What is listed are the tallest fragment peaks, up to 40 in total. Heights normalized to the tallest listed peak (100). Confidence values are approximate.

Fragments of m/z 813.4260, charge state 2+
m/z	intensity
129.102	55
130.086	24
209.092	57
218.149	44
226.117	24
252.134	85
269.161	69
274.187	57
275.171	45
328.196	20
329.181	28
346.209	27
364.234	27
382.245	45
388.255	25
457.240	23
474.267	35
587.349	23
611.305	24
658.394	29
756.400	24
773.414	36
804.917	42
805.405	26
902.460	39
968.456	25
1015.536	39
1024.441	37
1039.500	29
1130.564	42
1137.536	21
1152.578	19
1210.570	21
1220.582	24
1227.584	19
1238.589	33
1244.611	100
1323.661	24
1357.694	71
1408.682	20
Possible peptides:
- DREGFFTNGLTLGAK: highly likely, 90%
Chemical formula: C72H112N20O23; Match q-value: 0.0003; From protein: Profilin-2 (Pfn2, Q9JJV2); Neutral mass: 1624.837 Da; Order not shown by the fragments: D1-G9, A14-K15
Marked peaks: 129.10 (y1-H2O) | 130.09 (y1-NH3) | 218.15 (y2) | 275.17 (y3) | 388.26 (y4) | 1024.44 (b9) | 1137.54 (b10) | 1238.59 (b11) | 1408.68 (b13)

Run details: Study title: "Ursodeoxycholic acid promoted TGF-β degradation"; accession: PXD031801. Organism: Mus musculus. Peptides were produced with trypsin as the protease. Fragmentation: HCD; instrument: Orbitrap Fusion Lumos.